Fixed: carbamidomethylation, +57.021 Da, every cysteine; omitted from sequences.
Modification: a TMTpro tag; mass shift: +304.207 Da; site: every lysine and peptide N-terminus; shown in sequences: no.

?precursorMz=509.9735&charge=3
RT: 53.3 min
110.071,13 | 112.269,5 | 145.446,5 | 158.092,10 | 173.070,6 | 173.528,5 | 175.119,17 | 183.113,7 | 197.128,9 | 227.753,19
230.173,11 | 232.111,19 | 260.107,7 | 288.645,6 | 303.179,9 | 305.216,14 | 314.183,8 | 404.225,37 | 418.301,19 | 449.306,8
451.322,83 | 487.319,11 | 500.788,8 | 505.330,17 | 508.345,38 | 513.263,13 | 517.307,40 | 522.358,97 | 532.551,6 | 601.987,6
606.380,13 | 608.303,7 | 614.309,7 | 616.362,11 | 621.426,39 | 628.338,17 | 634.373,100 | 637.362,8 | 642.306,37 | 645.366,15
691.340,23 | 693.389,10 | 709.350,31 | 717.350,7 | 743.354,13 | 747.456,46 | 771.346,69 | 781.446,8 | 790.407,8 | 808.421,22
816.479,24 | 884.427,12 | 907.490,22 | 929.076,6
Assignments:
451.322	y1
522.358	y2
621.426	y3
418.301	b1
505.330	b2
634.373	b3
747.456	b4
907.490	b5
487.319	b2-H2O
616.362	b3-H2O
606.380	a3
232.111	int. CV-CO
260.107	int. CV
305.216	tag ion
Assignment: LSEICVAK
Match confidence: 99%
Molecular formula: C55[13C]14H120N12[15N]4O19S
Calculated monoisotopic mass: 1526.8987 Da
Bond coverage: 7 of 7
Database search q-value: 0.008
Organism: Homo sapiens
Measured neutral mass: 1526.899 Da
Order not fixed by the main ion series: none

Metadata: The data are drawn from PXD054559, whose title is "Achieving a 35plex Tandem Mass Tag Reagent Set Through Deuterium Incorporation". The sample is from Homo sapiens. The sample: material: cells. Cleaved with trypsin. The method of fragmentation was HCD.